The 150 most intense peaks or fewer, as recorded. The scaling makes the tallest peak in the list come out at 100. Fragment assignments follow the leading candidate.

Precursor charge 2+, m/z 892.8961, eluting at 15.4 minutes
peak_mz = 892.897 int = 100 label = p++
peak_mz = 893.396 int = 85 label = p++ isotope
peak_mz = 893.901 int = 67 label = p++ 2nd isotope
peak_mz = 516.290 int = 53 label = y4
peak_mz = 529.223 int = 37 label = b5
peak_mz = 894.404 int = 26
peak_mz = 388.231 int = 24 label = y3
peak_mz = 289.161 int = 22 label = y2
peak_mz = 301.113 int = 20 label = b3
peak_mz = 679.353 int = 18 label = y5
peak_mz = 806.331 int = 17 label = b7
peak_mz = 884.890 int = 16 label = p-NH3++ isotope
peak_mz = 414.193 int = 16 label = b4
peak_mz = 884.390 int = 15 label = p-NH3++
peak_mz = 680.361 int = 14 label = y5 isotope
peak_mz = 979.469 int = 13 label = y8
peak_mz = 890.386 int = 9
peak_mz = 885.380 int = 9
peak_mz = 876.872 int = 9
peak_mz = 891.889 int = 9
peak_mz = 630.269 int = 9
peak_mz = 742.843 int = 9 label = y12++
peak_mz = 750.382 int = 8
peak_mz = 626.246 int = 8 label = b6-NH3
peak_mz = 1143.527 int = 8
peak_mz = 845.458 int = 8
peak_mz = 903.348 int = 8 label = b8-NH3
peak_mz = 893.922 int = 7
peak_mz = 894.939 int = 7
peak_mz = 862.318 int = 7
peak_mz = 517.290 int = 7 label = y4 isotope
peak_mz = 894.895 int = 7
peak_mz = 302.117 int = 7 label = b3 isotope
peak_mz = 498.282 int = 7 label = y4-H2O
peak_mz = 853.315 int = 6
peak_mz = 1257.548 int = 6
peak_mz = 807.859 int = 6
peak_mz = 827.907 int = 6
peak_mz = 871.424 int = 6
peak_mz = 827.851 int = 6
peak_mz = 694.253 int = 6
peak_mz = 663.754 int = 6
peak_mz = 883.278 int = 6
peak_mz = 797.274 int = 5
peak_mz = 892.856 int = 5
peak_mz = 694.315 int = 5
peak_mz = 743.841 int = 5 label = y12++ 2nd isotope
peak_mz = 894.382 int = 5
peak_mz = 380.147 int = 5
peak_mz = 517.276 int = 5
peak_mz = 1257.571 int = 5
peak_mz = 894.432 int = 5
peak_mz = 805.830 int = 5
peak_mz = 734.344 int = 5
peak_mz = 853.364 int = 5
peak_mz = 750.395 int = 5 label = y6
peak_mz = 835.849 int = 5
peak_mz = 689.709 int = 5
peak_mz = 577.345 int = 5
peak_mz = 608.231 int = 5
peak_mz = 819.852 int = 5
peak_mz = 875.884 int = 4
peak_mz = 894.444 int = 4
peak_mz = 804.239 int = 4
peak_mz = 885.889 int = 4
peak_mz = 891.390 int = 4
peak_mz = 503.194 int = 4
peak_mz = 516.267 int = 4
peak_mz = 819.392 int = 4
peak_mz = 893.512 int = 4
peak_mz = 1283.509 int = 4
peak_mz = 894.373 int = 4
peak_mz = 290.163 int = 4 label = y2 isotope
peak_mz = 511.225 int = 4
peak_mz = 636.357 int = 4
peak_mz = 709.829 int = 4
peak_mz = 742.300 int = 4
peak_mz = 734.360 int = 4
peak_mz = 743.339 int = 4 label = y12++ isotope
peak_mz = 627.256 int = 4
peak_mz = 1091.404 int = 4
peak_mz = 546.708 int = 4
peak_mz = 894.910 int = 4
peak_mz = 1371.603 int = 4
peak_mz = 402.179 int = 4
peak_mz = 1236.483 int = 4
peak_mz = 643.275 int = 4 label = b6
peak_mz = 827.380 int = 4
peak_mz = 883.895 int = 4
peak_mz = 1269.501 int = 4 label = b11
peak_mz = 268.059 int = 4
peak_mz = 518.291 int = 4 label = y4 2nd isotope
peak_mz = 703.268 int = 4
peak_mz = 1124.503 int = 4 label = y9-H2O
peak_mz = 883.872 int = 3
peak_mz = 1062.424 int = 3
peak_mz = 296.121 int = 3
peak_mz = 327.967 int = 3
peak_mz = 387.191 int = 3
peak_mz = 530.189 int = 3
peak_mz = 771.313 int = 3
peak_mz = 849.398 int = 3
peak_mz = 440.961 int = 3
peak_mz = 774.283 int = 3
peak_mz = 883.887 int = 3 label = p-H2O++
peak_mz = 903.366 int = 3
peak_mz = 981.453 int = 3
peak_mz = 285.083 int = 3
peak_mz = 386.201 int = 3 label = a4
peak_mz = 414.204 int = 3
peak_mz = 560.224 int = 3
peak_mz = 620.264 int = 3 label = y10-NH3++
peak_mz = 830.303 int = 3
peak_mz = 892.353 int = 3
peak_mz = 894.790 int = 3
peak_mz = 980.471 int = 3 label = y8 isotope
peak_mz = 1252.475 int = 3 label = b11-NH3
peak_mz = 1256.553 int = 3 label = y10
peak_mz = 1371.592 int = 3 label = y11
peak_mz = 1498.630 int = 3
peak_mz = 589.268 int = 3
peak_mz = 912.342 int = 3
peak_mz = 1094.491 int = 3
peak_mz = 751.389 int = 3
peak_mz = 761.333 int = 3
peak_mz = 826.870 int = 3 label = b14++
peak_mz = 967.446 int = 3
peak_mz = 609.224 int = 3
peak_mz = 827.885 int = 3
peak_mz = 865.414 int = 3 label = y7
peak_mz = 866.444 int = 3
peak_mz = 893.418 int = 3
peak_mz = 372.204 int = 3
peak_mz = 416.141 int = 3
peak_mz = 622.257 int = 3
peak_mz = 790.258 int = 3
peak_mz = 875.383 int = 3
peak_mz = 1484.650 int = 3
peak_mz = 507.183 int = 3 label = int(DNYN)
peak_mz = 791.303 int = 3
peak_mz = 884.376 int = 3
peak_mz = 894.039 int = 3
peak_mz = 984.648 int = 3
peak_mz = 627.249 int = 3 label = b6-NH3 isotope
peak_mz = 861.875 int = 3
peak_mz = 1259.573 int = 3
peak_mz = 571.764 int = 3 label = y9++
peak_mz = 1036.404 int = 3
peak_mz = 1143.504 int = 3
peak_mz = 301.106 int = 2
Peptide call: NGEIDNYNDAYQVRN
Match confidence: confident, 99%
Alternatives: -
Formula: C74H109N23O29; Precursor error: +0.8 ppm; Matched intensity: 56%; Backbone bonds with an ion: 12 of 14; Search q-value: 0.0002; Observed mass: 1783.778 Da

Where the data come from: Derived from Mus musculus. Recorded for this sample: material: pancreas; extract: endogenous peptide extract. Digestion: none; peptides measured without protease treatment. MS/MS acquired on timsTOF HT.